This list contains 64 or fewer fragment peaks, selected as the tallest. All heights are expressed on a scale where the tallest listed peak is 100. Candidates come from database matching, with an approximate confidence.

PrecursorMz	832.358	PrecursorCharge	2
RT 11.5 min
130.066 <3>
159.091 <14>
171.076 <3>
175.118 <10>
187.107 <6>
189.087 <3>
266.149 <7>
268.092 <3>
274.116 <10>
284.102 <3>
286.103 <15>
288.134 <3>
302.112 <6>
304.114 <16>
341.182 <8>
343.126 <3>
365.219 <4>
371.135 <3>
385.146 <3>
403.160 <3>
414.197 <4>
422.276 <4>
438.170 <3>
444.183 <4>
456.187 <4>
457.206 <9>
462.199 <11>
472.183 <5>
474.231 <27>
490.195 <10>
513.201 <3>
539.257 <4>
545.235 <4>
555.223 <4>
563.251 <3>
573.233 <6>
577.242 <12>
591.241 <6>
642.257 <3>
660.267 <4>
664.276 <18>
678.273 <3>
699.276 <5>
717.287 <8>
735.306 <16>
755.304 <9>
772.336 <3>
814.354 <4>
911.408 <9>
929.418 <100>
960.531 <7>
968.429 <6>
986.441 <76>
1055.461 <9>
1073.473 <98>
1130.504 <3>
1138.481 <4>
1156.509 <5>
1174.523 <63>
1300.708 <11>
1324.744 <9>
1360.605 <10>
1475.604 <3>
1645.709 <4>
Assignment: TSDWTSGPPASCPSDR
Assignment confidence: very strong
Modified residues: none | Molecular formula: C68H102N20O27S | Explained intensity: 80% | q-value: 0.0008 | Taxon: Homo sapiens | Measured neutral mass: 1662.701 Da
Annotated peaks: 929.418 [b9], 1073.473 [y11], 986.441 [y10], 1174.523 [y12], 474.231 [y4], 664.276 [y6], 304.114 [b3], 735.306 [b7], 286.103 [b3-H2O], 159.091 [imm. W], 577.242 [y5], 462.199 [a4], 175.118 [y1], 1360.605 [y13], 490.195 [b4], 911.408 [y9-H2O], 1055.461 [y11-H2O], 457.206 [y4-NH3], 717.287 [b7-H2O], 302.112 [int(DW)], 591.241 [b5], 573.233 [b5-H2O], 968.429 [y10-H2O], 1156.509 [y12-H2O], 472.183 [b4-H2O], 814.354 [y8-H2O], 660.267 [b6-H2O], 171.076 [b2-H2O], 1475.604 [y14], 403.160 [int(DWT)], 678.273 [b6], 288.134 [int(WT)], 189.087 [b2], 563.251 [a5]
Probably co-isolated: APPVPPVKPGAGAANPGPA, charge 2, m/z 832.96; its peaks: 187.107 [y2], 266.149 [b3], 341.182 [y4], 365.219 [b4], 1300.708 [y15], 1324.744 [b15]

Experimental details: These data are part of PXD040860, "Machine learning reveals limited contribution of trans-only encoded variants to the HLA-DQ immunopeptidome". Material from Homo sapiens was analysed. HLA-DQ-bound peptides were purified with an HLA-DQ-specific antibody from 16 HLA-homozygous B lymphoblastoid cell lines covering 14 frequent HLA-DQ molecules. The data were used to train and evaluate a peptide presentation predictor and to test whether trans-only HLA-DQ alpha/beta variants contribute to the HLA-DQ immunopeptidome. Each cell line's eluate was fractionated by reversed-phase HPLC, and each fraction was run separately. Sample conditions: run type: fraction series; strain: IHW09090; material: HLA-homozygous B lymphoblastoid cells; medium: RPMI with 15% fetal bovine serum and sodium pyruvate; extract: HLA-DQ-bound peptides (SPVL3 antibody affinity eluate); fraction: RP-HPLC fraction 18. No protease step here; the peptides were measured undigested. Instrument: TripleTOF 5600.